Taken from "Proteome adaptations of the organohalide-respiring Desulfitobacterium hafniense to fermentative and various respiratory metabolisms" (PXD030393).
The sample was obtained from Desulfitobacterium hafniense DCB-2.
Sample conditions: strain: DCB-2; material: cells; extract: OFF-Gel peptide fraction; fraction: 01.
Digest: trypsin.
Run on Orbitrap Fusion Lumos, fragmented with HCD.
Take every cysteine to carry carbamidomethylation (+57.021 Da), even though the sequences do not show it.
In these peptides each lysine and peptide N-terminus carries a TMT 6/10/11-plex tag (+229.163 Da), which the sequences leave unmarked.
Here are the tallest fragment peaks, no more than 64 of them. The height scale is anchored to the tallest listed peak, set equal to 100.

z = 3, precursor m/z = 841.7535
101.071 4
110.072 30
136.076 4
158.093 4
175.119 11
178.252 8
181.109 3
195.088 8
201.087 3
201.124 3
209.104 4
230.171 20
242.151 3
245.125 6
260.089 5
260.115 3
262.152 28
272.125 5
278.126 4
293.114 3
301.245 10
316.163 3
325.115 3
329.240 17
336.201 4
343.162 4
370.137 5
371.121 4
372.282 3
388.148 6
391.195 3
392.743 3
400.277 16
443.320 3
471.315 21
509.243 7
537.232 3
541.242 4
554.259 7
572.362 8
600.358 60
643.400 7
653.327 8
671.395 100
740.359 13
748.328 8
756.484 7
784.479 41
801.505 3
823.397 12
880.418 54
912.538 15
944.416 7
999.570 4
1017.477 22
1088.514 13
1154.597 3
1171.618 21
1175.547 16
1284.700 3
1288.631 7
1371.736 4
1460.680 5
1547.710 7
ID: VAAEAIQSGDLSAHGM[Oxidation]SVYESR - 99%
Mods: oxidation on M16
Calculated mass: 2522.2274 Da
Matched intensity: 94%
Backbone bonds with an ion: 19 of 21
Protein: Electron-transferring-flavoprotein dehydrogenase (Dhaf_2774, B8FX79)
Species: Desulfitobacterium hafniense
Observed mass: 2522.239 Da
Residues the ladder does not order: G9-D10, G15-M16
Matched peaks:
101.071 4 immonium Q
110.072 30 immonium H
136.076 4 immonium Y
158.093 4 y1-17
175.119 11 y1
178.252 8 none
181.109 3 int(AH-28)
195.088 8 int(HG)
201.087 3 int(AE)
201.124 3 int(LS)
209.104 4 int(AH)
230.171 20 whole tag
242.151 3 int(IQ)
245.125 6 y2-17
260.089 5 int(SGD)
260.115 3 none
262.152 28 y2
272.125 5 int(AAE)
278.126 4 none
293.114 3 int(YE)
301.245 10 a1
316.163 3 none
325.115 3 none
329.240 17 b1
336.201 4 none
343.162 4 int(AAEA)
370.137 5 none
371.121 4 none
372.282 3 a2
388.148 6 int(QSGD)
391.195 3 y3
392.743 3 none
400.277 16 b2
443.320 3 a3
471.315 21 b3
509.243 7 y9-64(2+)
537.232 3 y4-17
541.242 4 y9(2+)
554.259 7 y4
572.362 8 a4
600.358 60 b4
643.400 7 a5
653.327 8 y5
671.395 100 b5
740.359 13 y6
748.328 8 none
756.484 7 a6
784.479 41 b6
801.505 3 none
823.397 12 y7-64
880.418 54 y8-64
912.538 15 b7
944.416 7 y8
999.570 4 b8
1017.477 22 y9-64
1088.514 13 y10-64
1154.597 3 b10-17
1171.618 21 b10
1175.547 16 y11-64
1284.700 3 b11
1288.631 7 y12-64
1371.736 4 b12
1460.680 5 y14-64
1547.710 7 y15-64